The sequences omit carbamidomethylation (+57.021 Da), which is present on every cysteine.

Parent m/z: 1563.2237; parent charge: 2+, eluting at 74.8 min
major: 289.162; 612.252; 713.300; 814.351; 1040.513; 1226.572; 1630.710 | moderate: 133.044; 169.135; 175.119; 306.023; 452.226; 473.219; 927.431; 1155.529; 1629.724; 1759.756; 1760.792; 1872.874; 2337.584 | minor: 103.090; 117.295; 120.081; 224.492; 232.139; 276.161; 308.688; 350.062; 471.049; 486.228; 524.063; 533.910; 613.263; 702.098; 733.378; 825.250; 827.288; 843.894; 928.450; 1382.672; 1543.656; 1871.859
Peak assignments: 120.081 imm(F), 133.044 imm(C(cam)), 175.119 y1, 232.139 y2, 289.162 y3, 452.226 y4, 612.252 y5, 713.300 y6, 814.351 y7, 927.431 y8, 1040.513 y9, 1155.529 y10, 1226.572 y11, 1382.672 y13, 1629.724 y15, 1871.859 y17
Call: LFCSGPVSSATFLESCGVADLITTCYGGR [99%]
Modified residues: only the fixed ones | Elemental formula: C134H209N35O45S3 | Calculated mass: 3124.4304 Da | Precursor error: +0.8 ppm | Explained intensity: 59% | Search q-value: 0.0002 | Source protein: Glycerol-3-phosphate dehydrogenase [NAD(+)], cytoplasmic (GPD1, P21695) | Organism: Homo sapiens

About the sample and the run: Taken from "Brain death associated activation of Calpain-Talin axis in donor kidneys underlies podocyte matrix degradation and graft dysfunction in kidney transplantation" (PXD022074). The sample comes from Homo sapiens. Recorded for this sample: run type: fraction series; material: kidney cortex biopsy, pooled; fraction: gel slice 16. The proteins were cleaved with trypsin. The measurements were made on Q Exactive HF.